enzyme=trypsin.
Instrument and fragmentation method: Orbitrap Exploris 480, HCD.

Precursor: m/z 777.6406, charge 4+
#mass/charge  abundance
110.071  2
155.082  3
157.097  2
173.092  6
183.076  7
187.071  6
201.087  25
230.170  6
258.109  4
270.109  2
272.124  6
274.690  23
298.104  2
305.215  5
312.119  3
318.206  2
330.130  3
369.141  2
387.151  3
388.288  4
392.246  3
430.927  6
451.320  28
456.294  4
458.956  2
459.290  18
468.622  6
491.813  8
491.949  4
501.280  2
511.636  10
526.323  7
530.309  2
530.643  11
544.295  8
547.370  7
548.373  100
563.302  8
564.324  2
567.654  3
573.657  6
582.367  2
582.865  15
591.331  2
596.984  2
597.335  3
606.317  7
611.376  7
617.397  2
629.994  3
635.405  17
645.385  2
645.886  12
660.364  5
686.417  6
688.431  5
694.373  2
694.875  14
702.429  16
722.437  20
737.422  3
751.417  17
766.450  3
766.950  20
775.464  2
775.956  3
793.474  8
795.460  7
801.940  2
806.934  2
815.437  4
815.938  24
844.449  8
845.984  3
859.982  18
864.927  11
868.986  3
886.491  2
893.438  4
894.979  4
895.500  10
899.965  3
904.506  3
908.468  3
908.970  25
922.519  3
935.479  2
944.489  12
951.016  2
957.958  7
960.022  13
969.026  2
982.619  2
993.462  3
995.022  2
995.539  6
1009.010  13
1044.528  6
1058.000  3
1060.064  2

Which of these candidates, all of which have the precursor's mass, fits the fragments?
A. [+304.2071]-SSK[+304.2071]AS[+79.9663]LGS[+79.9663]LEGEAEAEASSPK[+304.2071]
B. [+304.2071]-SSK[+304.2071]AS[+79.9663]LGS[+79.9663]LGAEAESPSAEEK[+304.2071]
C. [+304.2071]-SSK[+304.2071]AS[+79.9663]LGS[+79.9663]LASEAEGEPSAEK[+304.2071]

Answer: A ([+304.2071]-SSK[+304.2071]AS[+79.9663]LGS[+79.9663]LEGEAEAEASSPK[+304.2071]). Per candidate, the matched b and y ions number 17 for A, 6 for B and 6 for C.

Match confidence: high, 99%
Labelled peaks: y1 at 451.320 | y2 at 548.373 | y2(2+) at 274.690 | y3 at 635.405 | y3(2+) at 318.206 | y4 at 722.437 | y5 at 793.474 | y6 at 922.519 | b1 at 392.246 | b3(2+) at 456.294 | b4 at 982.619 | b4(2+) at 491.813 | b7(2+) at 660.364 | b10(2+) at 864.927 | b11(2+) at 893.438 | b12(2+) at 957.958 | b14(2+) at 1058.000 | y3-H2O at 617.397 | y5-H2O at 775.464 | y6-H2O at 904.506 | b5-H3PO4(2+) at 526.323 | b6-H3PO4(2+) at 582.865 | b7-H3PO4(2+) at 611.376 | b8-H3PO4(2+) at 694.875 | b9-H3PO4(2+) at 751.417 | b10-H3PO4(2+) at 815.938 | b11-H3PO4(2+) at 844.449 | b12-H3PO4(2+) at 908.970 | b13-H3PO4(2+) at 944.489 | b14-H3PO4(2+) at 1009.010 | b15-H3PO4(2+) at 1044.528 | internal-EA-CO at 173.092 | internal-EA-H2O at 183.076 | internal-EG at 187.071 | internal-EA at 201.087 | internal-GEA at 258.109 | internal-AEA at 272.124 | internal-EAE-H2O at 312.119 | internal-EAE at 330.130 | internal-EGEA at 387.151 | cleaved tag at 305.215